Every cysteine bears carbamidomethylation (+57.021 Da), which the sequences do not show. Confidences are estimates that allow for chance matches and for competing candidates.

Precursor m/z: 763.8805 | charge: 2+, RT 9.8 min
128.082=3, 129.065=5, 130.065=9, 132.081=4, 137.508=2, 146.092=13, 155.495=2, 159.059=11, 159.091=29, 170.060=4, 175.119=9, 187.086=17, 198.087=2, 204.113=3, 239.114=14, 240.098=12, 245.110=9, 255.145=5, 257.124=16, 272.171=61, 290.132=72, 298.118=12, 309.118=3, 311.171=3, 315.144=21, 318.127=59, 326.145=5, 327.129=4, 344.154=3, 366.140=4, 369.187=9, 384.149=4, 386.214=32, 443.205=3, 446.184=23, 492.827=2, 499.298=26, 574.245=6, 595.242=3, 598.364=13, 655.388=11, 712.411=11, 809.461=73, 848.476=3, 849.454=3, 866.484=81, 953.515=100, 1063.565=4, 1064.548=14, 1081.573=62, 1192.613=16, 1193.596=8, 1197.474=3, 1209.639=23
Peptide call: MWQQSGPGGVINPR, 0.99
Mods: none | Monoisotopic mass: 1525.7460 Da | Error: +0.3 ppm | Matched intensity: 84% | Bond coverage: 12 of 13 | Source protein: Outer membrane protein (HPATCC43504_01278, A0AAD1DBL1) | Location: 130-143 | Protein's organism: Helicobacter pylori | Observed mass: 1525.746 Da
Marked peaks: y10 (953.515); y9 (866.484); y8 (809.461); a2 (290.132); y11 (1081.573); y2 (272.171); b2 (318.127); y3 (386.214); immonium W (159.091); y4 (499.298); b3 (446.184); y12 (1209.639); internal-WQ (315.144); internal-QQ (257.124); y12-NH3 (1192.613); y11-NH3 (1064.548); y5 (598.364); y6 (655.388); y7 (712.411); y1 (175.119); y3-NH3 (369.187); b4 (574.245); y2-NH3 (255.145); internal-QQS-H2O (326.145); y11-H2O (1063.565); internal-PGGV (311.171); internal-WQQ (443.205); y9-NH3 (849.454); internal-QQS (344.154)

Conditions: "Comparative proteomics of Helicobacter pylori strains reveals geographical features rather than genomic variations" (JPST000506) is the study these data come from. The sample: organism: Helicobacter pylori. Proteins were subjected to digestion with trypsin.